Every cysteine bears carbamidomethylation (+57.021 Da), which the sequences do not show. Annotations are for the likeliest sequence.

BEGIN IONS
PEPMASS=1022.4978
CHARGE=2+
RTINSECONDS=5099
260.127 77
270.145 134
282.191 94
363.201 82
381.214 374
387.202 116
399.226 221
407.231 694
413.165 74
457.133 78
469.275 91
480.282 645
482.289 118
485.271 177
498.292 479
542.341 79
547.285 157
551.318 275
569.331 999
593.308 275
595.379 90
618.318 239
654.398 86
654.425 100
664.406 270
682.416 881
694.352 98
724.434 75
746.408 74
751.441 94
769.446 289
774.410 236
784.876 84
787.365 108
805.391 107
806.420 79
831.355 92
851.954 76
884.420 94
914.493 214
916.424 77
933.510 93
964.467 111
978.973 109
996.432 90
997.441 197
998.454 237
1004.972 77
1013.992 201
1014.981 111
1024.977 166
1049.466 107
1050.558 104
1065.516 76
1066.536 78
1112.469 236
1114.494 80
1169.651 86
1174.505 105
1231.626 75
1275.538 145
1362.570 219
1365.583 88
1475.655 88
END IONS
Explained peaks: 381.214 [b4-H2O+] | 399.226 [b4+] | 407.231 [y3+] | 480.282 [b5-H2O+] | 498.292 [b5+] | 551.318 [b6-H2O+] | 569.331 [b6+] | 593.308 [y4+] | 595.379 [int(PLTVAL)] | 664.406 [b7-H2O+] | 682.416 [b7+] | 694.352 [y5+] | 751.441 [b8-H2O+] | 769.446 [b8+] | 914.493 [b9-H2O+] | 978.973 [y17++] | 997.441 [y8+] | 998.454 [y8+ iso1] | 1013.992 [parent-NH3++] | 1112.469 [y9+] | 1275.538 [y10+] | 1362.570 [y11+] | 1475.655 [y12+]
Top hit: SPLTVALSYDN[Deamidated]GMTWPYK
Probability correct: 95%
Lower-ranked matches: -
Mods: deamidation on N11
Formula: C94H138N20O29S
Precursor mass error: +7.4 ppm
Explained intensity: 63%
Bonds covered: 11 of 17
Protein match: Sialidase domain-containing protein (XAT740_LOCUS7421, A0A813YV88)
Precursor neutral mass: 2042.981 Da
Residues whose order the peaks leave open: P2-T4, N11-M13, P16-K18

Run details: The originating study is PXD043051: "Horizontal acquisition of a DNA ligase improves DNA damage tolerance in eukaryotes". Sampled organism(s): Adineta vaga. Sample conditions: material: whole animal soluble protein extract. The protein sample was treated with trypsin for digestion. Mass spectrometer: timsTOF Pro.